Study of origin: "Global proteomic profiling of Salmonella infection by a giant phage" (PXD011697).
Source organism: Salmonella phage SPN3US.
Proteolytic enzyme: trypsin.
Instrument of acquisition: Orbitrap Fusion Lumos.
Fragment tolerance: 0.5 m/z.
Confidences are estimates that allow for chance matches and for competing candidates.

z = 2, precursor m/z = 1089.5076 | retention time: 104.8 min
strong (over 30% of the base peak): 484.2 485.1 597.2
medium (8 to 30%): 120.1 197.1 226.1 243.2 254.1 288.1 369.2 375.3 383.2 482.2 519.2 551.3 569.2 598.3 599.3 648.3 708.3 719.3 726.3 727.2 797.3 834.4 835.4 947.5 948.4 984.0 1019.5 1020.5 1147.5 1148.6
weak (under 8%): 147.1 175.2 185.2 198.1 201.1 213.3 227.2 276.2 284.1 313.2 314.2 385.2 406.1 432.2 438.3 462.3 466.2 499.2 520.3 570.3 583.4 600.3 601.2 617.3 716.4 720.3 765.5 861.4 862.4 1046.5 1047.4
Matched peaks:
147.1	y1 +K
276.2	y2 +E
375.3	y3 +V
462.3	y4 +S
519.2	y5 +G
648.3	y6 +E
719.3	y7 +A
834.4	y8 +D
947.5	y9 +I
1046.5	y10 +V
1147.5	y11 +T
197.1	b2 +VN(-17.03)
254.1	b3 +G
369.2	b4 +D
484.2	b5 +D
597.2	b6 +L
726.3	b7 +E
797.3	b8 +A
466.2	b5-H2O
708.3	b7-H2O
226.1	a3
569.2	a6
120.1	immonium F
485.1	b5 isotope
520.3	y5 isotope
720.3	y7 isotope
727.2	b7 isotope
948.4	y9 isotope
Leading candidate: VN(-17.03)GDDLEASFTVIDAEGSVEK
How sure: moderate
Precursor neutral mass: 2177.001 Da